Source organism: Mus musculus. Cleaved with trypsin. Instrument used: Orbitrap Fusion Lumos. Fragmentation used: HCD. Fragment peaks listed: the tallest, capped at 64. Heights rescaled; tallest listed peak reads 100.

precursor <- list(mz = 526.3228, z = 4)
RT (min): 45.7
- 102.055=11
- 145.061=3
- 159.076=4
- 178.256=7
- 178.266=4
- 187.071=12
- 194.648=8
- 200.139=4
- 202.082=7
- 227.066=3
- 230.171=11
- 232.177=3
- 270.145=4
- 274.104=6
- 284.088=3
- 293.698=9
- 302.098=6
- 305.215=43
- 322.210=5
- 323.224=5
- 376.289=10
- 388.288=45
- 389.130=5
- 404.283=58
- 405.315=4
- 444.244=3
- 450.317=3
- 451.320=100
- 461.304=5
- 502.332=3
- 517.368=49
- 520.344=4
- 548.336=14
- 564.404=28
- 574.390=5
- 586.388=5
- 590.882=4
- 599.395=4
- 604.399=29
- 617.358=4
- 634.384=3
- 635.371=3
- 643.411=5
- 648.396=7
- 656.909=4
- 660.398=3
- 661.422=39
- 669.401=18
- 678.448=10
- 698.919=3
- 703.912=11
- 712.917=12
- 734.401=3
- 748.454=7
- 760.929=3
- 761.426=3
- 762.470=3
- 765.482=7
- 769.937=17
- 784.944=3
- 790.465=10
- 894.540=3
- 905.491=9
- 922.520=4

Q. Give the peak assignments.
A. y1 = 451.32 | y2 = 564.40 | y3 = 678.45 | y4 = 765.48 | y5++ = 599.40 | y6++ = 656.91 | b1 = 404.28 | b2 = 517.37 | b3 = 604.40 | b4 = 661.42 | b5 = 790.47 | b6 = 905.49 | b7++ = 669.40 | b8++ = 712.92 | b9++ = 769.94 | y4-NH3 = 748.45 | y5-NH3++ = 590.88 | y6-NH3++ = 648.40 | y9-NH3++ = 784.94 | b3-H2O = 586.39 | b4-H2O = 643.41 | b7-H2O++ = 660.40 | b8-H2O++ = 703.91 | b9-H2O++ = 760.93 | b9-NH3++ = 761.43 | a1 = 376.29 | a5 = 762.47 | SG internal = 145.06 | GE-CO internal = 159.08 | GE internal = 187.07 | SN internal = 202.08 | SGE internal = 274.10 | GED-H2O internal = 284.09 | GED internal = 302.10 | SGED internal = 389.13 | K(+304.21)S-H2O internal = 502.33 | K(+304.21)S internal = 520.34 | DK(+304.21) internal = 548.34 | DK(+304.21)S-H2O internal = 617.36 | K(+304.21)SN internal = 634.38 | DK(+304.21)S internal = 635.37 | GEDK(+304.21) internal = 734.40 | E immonium = 102.06 | cleaved tag = 305.22

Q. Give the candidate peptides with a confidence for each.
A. (+304.21)-VLSGEDK(+304.21)SNIK(+304.21)
Certainty: 0.99
Other candidates: -

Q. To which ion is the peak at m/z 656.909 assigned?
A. Ion y6++ is the peak at m/z 656.909: the last 6 residues (DKSNIK), charge 2+.